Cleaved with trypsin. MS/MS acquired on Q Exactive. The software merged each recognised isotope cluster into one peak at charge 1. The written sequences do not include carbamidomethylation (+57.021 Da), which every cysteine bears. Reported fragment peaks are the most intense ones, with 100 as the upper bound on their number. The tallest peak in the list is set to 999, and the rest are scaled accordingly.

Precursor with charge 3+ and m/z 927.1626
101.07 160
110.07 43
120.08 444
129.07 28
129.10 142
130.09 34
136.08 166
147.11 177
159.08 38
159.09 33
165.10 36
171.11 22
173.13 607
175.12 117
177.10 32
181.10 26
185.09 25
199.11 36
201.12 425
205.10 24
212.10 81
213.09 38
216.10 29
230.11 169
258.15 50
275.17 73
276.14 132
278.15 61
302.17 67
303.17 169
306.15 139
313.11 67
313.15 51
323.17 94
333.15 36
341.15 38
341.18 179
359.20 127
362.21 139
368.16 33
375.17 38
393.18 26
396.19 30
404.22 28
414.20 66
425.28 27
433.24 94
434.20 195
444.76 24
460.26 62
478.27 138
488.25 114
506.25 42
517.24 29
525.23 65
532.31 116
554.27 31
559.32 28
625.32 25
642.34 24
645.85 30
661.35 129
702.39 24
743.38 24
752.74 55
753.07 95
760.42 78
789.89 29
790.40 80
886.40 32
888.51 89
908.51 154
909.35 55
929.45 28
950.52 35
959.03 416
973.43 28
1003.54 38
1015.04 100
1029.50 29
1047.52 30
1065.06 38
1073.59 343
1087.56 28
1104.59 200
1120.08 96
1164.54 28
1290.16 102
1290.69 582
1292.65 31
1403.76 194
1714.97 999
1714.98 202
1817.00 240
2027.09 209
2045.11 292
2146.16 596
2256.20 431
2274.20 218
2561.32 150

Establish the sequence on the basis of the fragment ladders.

The neutral mass of the precursor (m/z 927.1626, 3+) is 2778.466 Da.

y ladder (C-terminus first), start = water + proton (19.018):
y1 147.11: +128.09 = K
y2 275.17: +128.06 = Q
y3 362.21: +87.04 = S
y4 433.24: +71.03 = A
y5 532.31: +99.07 = V
y6 661.35: +129.04 = E
y7 760.42: +99.07 = V
y8 888.51: +128.09 = K
y9 1003.54: +115.03 = D
y10 1104.59: +101.05 = T
y12 1290.69: +186.10 = a gap (could be S + V, in either order)
y13 1403.76: +113.07 = L/I
y 2045.11: +641.35 = residues not identified by this step
y 2146.16: +101.05 = T
y 2274.20: +128.04 = Q
Last y ion to MH+: 505.27 = residues not identified by this step

b ladder (N-terminus first), start = proton (1.007):
b2 201.12: +200.11 = a gap (could be L/I + S, or T + V, in either order)
b3 302.17: +101.05 = T
b4 359.20: +57.03 = G
b5 506.25: +147.05 = F

Result: <gap 200.11>TGFQT<gap 641.35>L<gap 186.10>TDKVEVASQK, incomplete where a mass is shown. Any L could be I.

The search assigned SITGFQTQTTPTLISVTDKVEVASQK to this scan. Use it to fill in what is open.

Gap 200.11 -> SI (200.116)
Gap 641.35 -> QTTPTL (641.338)
Gap 186.10 -> SV (186.100)
Its calculated mass is 2778.465 Da, and the precursor gives 2778.466.

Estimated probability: 99%
Peak annotations: imm(Q) (101.07), imm(F) (120.08), y1-18 (129.10), y1-17 (130.09), y1 (147.11), TG internal (159.08), VA internal (171.11), a2 (173.13), GF-28 internal (177.10), TP-18 internal (181.10), TP internal (199.11), b2 (201.12), GF internal (205.10), QT-18 internal (212.10), SQ internal (216.10), QT internal (230.11), y2-17 (258.15), y2 (275.17), FQ internal (276.14), b3 (302.17), TGF internal (306.15), GFQ internal (333.15), b4-18 (341.18), b4 (359.20), y3 (362.21), PTLI internal (425.28), y4 (433.24), TGFQ internal (434.20), y8(2+) (444.76), a5 (478.27), b5-18 (488.25), b5 (506.25), y5 (532.31), y12(2+) (645.85), y6 (661.35), y13(2+) (702.39), y7 (760.42), y8 (888.51), y17(2+) (908.51), y18-17(2+) (950.52), y18(2+) (959.03), y9 (1003.54), b10-18 (1047.52), y20-17(2+) (1065.06), y20(2+) (1073.59), y10-17 (1087.56), y10 (1104.59), y24(2+) (1290.16), y12 (1290.69), y13 (1403.76), y16 (1714.97), y19-18 (2027.09), y19 (2045.11), y20 (2146.16), y21-18 (2256.20), y21 (2274.20), y24-18 (2561.32)